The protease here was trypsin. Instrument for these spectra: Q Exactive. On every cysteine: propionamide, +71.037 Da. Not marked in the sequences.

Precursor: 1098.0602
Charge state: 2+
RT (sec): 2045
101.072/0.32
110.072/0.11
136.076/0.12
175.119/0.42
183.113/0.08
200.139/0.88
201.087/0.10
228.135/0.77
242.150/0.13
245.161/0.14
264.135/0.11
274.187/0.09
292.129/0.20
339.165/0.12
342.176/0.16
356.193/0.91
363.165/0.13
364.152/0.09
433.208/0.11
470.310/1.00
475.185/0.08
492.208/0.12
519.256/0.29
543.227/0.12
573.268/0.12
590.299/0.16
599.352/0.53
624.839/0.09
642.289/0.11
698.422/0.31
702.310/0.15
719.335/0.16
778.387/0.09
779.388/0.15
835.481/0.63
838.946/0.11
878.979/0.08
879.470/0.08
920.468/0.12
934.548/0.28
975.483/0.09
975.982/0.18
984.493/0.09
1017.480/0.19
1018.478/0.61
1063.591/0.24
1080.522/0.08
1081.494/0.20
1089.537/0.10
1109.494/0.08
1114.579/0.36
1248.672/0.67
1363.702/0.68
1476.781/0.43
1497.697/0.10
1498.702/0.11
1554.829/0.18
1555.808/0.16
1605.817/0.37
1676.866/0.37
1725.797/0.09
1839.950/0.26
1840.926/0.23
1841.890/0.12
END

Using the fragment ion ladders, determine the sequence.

For the precursor at m/z 1098.0602 in charge state 2+, the neutral mass is 2194.106 Da.

The y series goes from the C-terminus, and its starting value is water plus a proton (19.018):
y1 175.119: +156.101 = R
y2 274.187: +99.068 = V
y4 470.310: +196.123 = a gap consistent with P + V
y5 599.352: +129.042 = E
y6 698.422: +99.070 = V
y7 835.481: +137.059 = H
y8 934.548: +99.067 = V
y9 1063.591: +129.043 = E
y11 1248.672: +185.081 = a gap consistent with A + N, or G + Q
y12 1363.702: +115.030 = D
y13 1476.781: +113.079 = L/I
y14 1605.817: +129.036 = E
y15 1676.866: +71.049 = A
Gap between the last y ion and the whole peptide (MH+): 518.25 = unidentified residues

b series from the N-terminal end, starting value H+ (1.007):
b2 228.135: +227.128 = a gap consistent with A + R, or L/I + N, or Q + V
b3 356.193: +128.058 = Q
b4 519.256: +163.063 = Y
b5 590.299: +71.043 = A
b6 719.335: +129.036 = E
b? 1497.697: +778.362 = unidentified residues
b? 1725.797: +228.100 = a gap consistent with D + L/I, or E + V, or M + P, or N + N

The steps fix {227.128}QYAELD{185.081}EVHVE{196.123}VR, where a mass stands for residues that they leave open. Each L may be isoleucine.

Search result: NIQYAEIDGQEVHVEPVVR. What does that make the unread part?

227.128: NI, 227.127 by calculation
185.081: GQ, 185.080 by calculation
196.123: PV, 196.121 by calculation
Whole peptide: calculated 2194.102 Da, measured 2194.106.

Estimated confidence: high, 99%
Peak labels:
- 101.07: imm(Q)
- 110.07: imm(H)
- 136.08: imm(Y)
- 175.12: y1
- 200.14: a2
- 201.09: internal-AE
- 228.14: b2
- 242.15: internal-IQ
- 264.14: internal-QY-CO
- 274.19: y2
- 292.13: internal-QY
- 339.17: b3-NH3
- 356.19: b3
- 363.17: internal-QYA
- 364.15: internal-YAE
- 470.31: y4
- 492.21: internal-QYAE
- 519.26: b4
- 573.27: b5-NH3
- 590.30: b5
- 599.35: y5
- 624.84: y11 2+
- 698.42: y6
- 702.31: b6-NH3
- 719.34: b6
- 835.48: y7
- 920.47: y16 2+
- 934.55: y8
- 975.48: y17-H2O 2+
- 975.98: y17-NH3 2+
- 984.49: y17 2+
- 1063.59: y9
- 1089.54: precursor-NH3 2+
- 1248.67: y11
- 1363.70: y12
- 1476.78: y13
- 1497.70: b13
- 1498.70: b13 M+1
- 1605.82: y14
- 1676.87: y15
- 1725.80: b15